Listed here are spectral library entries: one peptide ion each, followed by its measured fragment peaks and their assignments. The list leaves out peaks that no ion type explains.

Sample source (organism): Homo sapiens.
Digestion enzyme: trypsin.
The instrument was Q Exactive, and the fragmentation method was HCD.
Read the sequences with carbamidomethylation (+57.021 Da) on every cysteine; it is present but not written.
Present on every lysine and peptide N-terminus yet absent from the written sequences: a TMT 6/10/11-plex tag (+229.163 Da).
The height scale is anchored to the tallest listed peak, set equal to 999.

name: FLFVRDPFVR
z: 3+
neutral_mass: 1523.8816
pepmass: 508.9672
peak_mz: [120.0810, 158.0923, 175.1189, 217.1336, 230.1701, 245.1283, 257.1604, 274.1870, 349.2436, 377.2382, 421.2549, 446.7840, 462.3270, 490.3223, 501.2809, 504.2969, 518.3083, 552.8231, 609.3958, 626.3574, 637.3911, 736.4594]
height: [391, 103, 500, 92, 272, 126, 79, 56, 88, 248, 67, 114, 56, 377, 89, 397, 999, 89, 64, 106, 368, 50]
ann: ["Imm-F", "y1-NH3", "y1", "PF-CO internal", "cleaved tag", "PF internal", "y2-NH3", "y2", "a1", "b1", "y3", "b5++", "a2", "b2", "y4-NH3", "b6++", "y4", "b7++", "a3", "b8++", "b3", "b4"]
Confidence: near certain, 99%

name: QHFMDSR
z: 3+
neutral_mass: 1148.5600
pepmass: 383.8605
peak_mz: [120.0810, 158.0920, 175.1190, 203.0671, 230.1702, 244.1397, 245.1241, 248.1474, 262.1508, 321.6840, 330.2339, 358.2286, 360.1509, 377.1778, 467.2926, 478.2596, 495.2878, 508.2189, 655.2868]
height: [810, 132, 239, 19, 375, 17, 107, 113, 999, 22, 307, 759, 43, 135, 217, 22, 402, 200, 132]
ann: ["Imm-F", "y1-NH3", "y1", "DS internal", "cleaved tag", "y2-H2O", "y2-NH3", "b2++", "y2", "b3++", "a1", "b1", "y3-NH3", "y3", "a2", "b2-NH3", "b2", "y4", "y5"]
Confidence: near certain, 99%